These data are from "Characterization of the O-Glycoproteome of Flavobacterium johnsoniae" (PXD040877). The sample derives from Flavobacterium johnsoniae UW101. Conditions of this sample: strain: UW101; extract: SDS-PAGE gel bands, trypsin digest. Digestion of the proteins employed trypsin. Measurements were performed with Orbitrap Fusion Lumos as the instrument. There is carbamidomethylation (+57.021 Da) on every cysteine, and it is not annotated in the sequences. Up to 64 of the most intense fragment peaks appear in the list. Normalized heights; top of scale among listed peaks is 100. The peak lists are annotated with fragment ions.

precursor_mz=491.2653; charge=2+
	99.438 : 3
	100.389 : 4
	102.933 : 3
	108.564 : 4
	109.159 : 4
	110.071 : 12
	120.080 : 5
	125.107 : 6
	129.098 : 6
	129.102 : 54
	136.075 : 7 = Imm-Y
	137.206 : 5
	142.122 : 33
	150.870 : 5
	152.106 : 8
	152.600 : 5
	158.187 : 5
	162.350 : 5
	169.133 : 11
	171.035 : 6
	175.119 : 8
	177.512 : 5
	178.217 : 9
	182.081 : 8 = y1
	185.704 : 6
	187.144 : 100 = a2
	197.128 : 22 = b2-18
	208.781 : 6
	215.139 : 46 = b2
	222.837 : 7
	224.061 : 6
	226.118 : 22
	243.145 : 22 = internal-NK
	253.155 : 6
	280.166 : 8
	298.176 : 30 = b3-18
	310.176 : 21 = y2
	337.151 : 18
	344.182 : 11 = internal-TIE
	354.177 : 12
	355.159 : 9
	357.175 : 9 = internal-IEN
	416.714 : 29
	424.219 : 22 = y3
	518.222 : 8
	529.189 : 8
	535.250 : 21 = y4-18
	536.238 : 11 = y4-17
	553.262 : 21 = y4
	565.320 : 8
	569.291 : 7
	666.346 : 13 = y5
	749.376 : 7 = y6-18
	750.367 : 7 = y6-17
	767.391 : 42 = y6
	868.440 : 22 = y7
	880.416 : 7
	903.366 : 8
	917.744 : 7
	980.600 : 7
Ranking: {"ITTIENKY": "99%"}
Mods: none
Molecular formula: C44H72N10O15
Theoretical neutral mass: 980.5179 Da
Precursor error: -1.8 ppm
Share of listed intensity explained: 53%
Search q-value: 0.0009
Protein: Ribosomal silencing factor RsfS (rsfS, A5FGN5)
Taxon: Flavobacterium johnsoniae